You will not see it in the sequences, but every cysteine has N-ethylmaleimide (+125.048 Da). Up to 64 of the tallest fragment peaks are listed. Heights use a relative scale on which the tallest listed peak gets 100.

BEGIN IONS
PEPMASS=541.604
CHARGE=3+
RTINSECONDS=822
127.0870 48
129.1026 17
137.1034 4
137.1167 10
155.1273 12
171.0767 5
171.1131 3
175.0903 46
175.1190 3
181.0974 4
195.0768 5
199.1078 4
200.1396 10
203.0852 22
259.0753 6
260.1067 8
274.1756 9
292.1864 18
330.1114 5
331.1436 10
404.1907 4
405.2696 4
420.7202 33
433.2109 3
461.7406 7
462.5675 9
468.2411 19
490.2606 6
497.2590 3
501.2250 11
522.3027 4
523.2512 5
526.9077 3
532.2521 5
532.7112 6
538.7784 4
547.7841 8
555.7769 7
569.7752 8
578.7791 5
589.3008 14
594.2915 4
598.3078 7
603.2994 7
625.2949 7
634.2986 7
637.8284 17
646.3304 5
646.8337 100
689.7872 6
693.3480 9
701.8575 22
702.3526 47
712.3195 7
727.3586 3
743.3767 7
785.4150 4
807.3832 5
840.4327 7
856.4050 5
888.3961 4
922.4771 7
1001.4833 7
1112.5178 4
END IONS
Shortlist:
#1 AMQPTTAHNEHIHK[Label:13C(6)15N(2)] (prob. 99%)
Modifications: a heavy SILAC label on K14
Matched intensity: 55%
Source protein: Negative elongation factor B (NELF-B, Q9Y113)
Species: Drosophila melanogaster
Measured neutral mass: 1621.790 Da
Peak identities: y11^2+ at 646.8337; y12-17^2+ at 702.3526; a2 at 175.0903; y12-18^2+ at 701.8575; b2 at 203.0852; y2 at 292.1864; y11-18^2+ at 637.8284; y10-18^2+ at 589.3008; y1 at 155.1273; b3 at 331.1436; y1-18 at 137.1167; y2-18 at 274.1756; y9^2+ at 547.7841; internal MQ at 260.1067; y10^2+ at 598.3078; y7^2+ at 461.7406; y7 at 922.4771; y9-18^2+ at 538.7784; internal PT-18 at 181.0974; y6 at 785.4150; y3 at 405.2696; internal PT at 199.1078; internal PT-28 at 171.1131; y8^2+ at 497.2590

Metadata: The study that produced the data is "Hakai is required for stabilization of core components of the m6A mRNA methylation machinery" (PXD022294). The sample was prepared from Drosophila melanogaster. The sample: strain: S2R+; material: cells; silac mix: Hakai knockdown (heavy) vs lacZ control knockdown (light), forward. The peptides result from digestion with trypsin. The spectra come from Q Exactive Plus, and fragmentation was by HCD.